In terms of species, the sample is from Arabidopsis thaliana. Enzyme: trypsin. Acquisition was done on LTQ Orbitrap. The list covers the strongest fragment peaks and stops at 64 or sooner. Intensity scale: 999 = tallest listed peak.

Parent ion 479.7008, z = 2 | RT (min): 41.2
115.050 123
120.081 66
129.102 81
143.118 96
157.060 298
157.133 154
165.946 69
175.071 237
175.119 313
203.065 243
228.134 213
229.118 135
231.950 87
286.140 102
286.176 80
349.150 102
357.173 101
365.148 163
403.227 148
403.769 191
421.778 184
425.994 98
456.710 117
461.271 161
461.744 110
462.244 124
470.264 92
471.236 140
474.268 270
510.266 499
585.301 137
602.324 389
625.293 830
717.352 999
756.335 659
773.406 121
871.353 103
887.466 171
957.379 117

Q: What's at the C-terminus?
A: Arginine, R.

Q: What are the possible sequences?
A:
1. SDMDSTFR, probability 99%

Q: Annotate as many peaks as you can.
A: y1 +R = 175.119, y4 +STF = 510.266, y5 +D = 625.293, y6 +M = 756.335, y7 +D = 871.353, b2 +SD = 203.065, a2 = 175.071, imm F = 120.081

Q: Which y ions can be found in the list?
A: y1, y4, y5, y6 and y7.